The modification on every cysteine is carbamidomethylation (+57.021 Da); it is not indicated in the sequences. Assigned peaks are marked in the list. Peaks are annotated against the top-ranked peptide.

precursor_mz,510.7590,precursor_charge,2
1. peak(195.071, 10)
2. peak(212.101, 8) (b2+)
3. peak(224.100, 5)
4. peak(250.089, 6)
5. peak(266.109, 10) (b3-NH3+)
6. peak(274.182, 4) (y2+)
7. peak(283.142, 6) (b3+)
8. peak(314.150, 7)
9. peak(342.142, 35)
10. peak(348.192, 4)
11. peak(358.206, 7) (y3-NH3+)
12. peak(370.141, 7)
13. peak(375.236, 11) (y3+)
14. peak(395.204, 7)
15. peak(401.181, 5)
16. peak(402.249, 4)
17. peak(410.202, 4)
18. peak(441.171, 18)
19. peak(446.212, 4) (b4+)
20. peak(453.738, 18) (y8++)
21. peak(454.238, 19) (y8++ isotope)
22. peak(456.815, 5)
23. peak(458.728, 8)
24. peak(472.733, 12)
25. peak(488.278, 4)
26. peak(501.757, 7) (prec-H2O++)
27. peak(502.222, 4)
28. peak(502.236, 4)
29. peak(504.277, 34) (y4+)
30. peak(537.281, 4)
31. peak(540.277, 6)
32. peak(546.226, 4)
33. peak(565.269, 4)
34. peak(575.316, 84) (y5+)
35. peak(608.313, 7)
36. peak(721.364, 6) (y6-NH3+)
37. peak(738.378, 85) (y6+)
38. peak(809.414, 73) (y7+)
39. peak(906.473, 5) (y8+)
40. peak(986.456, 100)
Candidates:
- NPAYAETVR, 99%
Formula: C44H69N13O15 | Precursor error: -0.2 ppm | Share of listed intensity explained: 58% | From protein: Glutathione hydrolase proenzyme (CCNA_00565, A0A0H3C5S0) | Location: 223-231

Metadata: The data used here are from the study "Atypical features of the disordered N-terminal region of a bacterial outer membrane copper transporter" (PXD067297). This one is from Caulobacter vibrioides NA1000. Sample conditions: strain: NA1000; medium: PYE. Protein cleavage by trypsin. The instrument was timsTOF Pro.